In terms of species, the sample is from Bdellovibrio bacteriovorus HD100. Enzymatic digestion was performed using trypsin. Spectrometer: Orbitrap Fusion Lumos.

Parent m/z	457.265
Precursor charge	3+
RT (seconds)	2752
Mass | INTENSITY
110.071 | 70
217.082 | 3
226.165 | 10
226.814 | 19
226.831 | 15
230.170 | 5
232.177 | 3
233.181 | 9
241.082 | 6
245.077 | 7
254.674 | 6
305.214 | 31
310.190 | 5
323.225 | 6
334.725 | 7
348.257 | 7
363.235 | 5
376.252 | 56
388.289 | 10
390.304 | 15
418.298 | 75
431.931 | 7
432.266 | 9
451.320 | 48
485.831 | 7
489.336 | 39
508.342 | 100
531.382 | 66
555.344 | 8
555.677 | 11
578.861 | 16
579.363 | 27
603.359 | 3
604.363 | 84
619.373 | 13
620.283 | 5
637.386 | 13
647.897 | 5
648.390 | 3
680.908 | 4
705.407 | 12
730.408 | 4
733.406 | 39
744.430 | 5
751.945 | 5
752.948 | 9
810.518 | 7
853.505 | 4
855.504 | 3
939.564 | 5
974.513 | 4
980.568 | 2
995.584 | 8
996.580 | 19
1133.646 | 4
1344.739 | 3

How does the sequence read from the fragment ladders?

At charge 3+, a precursor m/z of 457.265 gives a neutral mass of 1368.773 Da.

y fragments, read from the C-terminus, starting with one water and one proton (19.018):
y1 451.320: +432.302 = K(+304.21)
y2 508.342: +57.022 = G
y3 637.386: +129.044 = E
Taking the last y ion from MH+ leaves 732.39 = a gap (residues unknown)

Start at 1.007 (a proton) and follow the b series from the N-terminus:
b1 376.252: +375.245 = A with the terminal +304.21
b2 489.336: +113.084 = L/I
b3 604.363: +115.027 = D
b4 733.406: +129.043 = E
Remainder from the last b ion to MH+ minus water: 618.36 = a gap that could be K(+304.21) + W

Match: [+304.2071]-ALDEEGK[+304.2071], calculated mass 1368.775 Da. These steps cannot tell L from I.

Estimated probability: 95%
Explained peaks: internal DE-CO at 217.08; y1++ at 226.17; internal DE at 245.08; y2++ at 254.67; tag ion at 305.21; y3-H2O++ at 310.19; a1 at 348.26; b1 at 376.25; y1 at 451.32; b2 at 489.34; y2 at 508.34; b3 at 604.36; y3-H2O at 619.37; y3 at 637.39; a4 at 705.41; b4 at 733.41